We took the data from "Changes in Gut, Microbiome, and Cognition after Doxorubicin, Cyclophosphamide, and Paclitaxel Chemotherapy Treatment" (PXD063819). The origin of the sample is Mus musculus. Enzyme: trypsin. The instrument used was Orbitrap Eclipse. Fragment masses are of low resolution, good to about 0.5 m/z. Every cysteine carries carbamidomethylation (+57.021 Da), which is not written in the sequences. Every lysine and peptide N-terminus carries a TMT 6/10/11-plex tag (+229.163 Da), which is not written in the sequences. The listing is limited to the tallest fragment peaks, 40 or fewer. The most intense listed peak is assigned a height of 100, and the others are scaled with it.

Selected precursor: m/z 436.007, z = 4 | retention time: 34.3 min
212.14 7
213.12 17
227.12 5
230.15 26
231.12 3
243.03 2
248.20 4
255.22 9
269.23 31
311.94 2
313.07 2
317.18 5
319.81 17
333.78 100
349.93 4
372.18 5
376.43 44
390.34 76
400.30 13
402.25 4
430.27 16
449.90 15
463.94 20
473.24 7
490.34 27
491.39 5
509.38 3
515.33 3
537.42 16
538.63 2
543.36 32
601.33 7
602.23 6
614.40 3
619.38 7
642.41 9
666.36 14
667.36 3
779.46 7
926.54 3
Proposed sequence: GIHELFVPENK, probability 0.99
Molecular formula: C75[13C]8H131N17[15N]2O21
Theoretical neutral mass: 1739.9976 Da
Intensity explained: 65%
Backbone bonds with an ion: 8 of 10
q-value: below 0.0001
Observed mass: 1739.999 Da
Peak labels:
* 376.43 = y1
* 490.34 = y2
* 619.38 = y3
* 400.30 = b2
* 537.42 = b3
* 269.23 = b3++
* 666.36 = b4
* 333.78 = b4++
* 779.46 = b5
* 390.34 = b5++
* 926.54 = b6
* 463.94 = b6++
* 601.33 = y3-H2O
* 509.38 = a3
* 491.39 = y2 M+1
* 667.36 = b4 M+1